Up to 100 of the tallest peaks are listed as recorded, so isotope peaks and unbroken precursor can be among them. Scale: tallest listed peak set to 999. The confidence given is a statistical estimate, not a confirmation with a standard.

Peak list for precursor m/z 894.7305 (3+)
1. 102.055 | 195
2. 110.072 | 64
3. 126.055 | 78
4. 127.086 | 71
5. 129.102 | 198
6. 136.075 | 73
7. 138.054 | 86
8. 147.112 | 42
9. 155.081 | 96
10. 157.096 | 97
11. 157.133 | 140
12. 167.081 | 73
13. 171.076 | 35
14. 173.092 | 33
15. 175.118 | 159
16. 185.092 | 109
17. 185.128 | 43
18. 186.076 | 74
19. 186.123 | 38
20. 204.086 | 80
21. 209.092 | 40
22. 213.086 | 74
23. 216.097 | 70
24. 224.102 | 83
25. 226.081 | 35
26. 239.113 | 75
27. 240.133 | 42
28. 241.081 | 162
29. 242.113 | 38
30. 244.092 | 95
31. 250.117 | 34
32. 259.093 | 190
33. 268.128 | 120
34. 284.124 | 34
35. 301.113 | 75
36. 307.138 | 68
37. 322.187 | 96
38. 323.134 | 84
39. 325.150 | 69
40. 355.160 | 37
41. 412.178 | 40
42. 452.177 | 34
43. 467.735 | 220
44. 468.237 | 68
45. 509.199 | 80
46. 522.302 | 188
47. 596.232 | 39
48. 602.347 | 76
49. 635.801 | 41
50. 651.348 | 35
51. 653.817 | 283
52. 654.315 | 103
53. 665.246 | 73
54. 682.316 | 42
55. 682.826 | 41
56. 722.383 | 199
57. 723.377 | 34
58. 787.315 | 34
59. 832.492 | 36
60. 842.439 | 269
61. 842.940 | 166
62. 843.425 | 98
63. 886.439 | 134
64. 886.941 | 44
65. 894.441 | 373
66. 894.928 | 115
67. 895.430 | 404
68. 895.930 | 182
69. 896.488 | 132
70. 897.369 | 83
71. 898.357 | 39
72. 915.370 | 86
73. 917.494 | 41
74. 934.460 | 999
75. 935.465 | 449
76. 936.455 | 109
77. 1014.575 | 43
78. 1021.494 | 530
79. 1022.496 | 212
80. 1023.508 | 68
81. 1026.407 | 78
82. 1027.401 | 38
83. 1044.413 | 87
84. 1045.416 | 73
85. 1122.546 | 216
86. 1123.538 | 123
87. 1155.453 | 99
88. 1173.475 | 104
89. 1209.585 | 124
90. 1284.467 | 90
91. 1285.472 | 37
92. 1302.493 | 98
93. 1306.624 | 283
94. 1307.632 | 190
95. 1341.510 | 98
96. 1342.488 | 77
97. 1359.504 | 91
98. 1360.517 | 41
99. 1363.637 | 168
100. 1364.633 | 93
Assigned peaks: 102.055 [imm(E)] | 110.072 [imm(H)] | 175.118 [y1+] | 268.128 [b4-H2O++] | 322.187 [y2+] | 654.315 [a5+] | 682.316 [b5+]
Match: HVRC[Carbamidomethyl]EC[Carbamidomethyl]RHSPGRQ[Deamidated]SPDMPGDFR (toss-up, 55%); YSTDSSSSTSC[Carbamidomethyl]YSPESSRGAAGGPRK (long shot, 10%); HVRC[Carbamidomethyl]EC[Carbamidomethyl]RHSPGRQSPDMPGDFR via the M+1 peak (long shot, 5%)
Observed mass: 2681.170 Da

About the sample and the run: The biological material was derived from Homo sapiens. Experimental condition: material: ejaculated spermatozoa. Fragmentation was carried out by HCD.